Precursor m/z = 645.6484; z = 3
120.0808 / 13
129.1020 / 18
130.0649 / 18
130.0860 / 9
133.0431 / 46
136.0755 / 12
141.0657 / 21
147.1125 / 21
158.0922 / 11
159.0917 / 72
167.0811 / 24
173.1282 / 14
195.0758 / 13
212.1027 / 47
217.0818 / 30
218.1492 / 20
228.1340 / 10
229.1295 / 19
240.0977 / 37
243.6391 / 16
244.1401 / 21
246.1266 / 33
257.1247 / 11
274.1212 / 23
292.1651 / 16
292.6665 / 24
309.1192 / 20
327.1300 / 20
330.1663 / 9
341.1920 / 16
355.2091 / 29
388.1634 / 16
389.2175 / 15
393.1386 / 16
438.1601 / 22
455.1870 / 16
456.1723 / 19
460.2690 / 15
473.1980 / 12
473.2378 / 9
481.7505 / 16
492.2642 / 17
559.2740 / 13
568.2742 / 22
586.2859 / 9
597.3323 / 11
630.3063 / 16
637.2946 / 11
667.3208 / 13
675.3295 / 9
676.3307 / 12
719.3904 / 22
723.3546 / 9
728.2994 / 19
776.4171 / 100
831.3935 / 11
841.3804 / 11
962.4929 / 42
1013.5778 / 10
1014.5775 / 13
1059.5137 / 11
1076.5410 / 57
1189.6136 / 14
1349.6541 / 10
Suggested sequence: (+57.02)-QASEIC(+57.02)INWGGGLHHAK, tentative
Marked peaks:
147.11 y1
218.15 y2
355.21 y3
492.26 y4
719.39 y7
776.42 y8
962.49 y9
481.75 y9^2
1076.54 y10
1189.61 y11
1349.65 y12
675.33 y12^2
257.12 b2
473.20 b4
586.29 b5
129.10 y1-H2O
130.09 y1-NH3
473.24 y9-NH3^2
1059.51 y10-NH3
723.35 y13-NH3^2
831.39 y15-NH3^2
240.10 b2-NH3
327.13 b3-NH3
455.19 b4-H2O
456.17 b4-NH3
568.27 b5-H2O
728.30 b6-H2O
841.38 b7-H2O
158.09 a1
229.13 a2
217.08 internal SE
228.13 internal IN
246.13 internal IC(+57.02)-CO
274.12 internal IC(+57.02)
330.17 internal SEI
388.16 internal C(+57.02)IN
133.04 C(cam) immonium
159.09 W immonium

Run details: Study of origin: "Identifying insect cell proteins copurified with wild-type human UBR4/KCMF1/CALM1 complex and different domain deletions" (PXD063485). The sample was prepared from Trichoplusia ni. Sample conditions: strain: High Five cells; material: purified recombinant human UBR4/KCMF1/CALM1 complex with copurified insect proteins; extract: HisTrap affinity and size-exclusion purification. Cleavage enzyme: trypsin. Mass spectrometer Orbitrap Exploris 480, fragmentation HCD.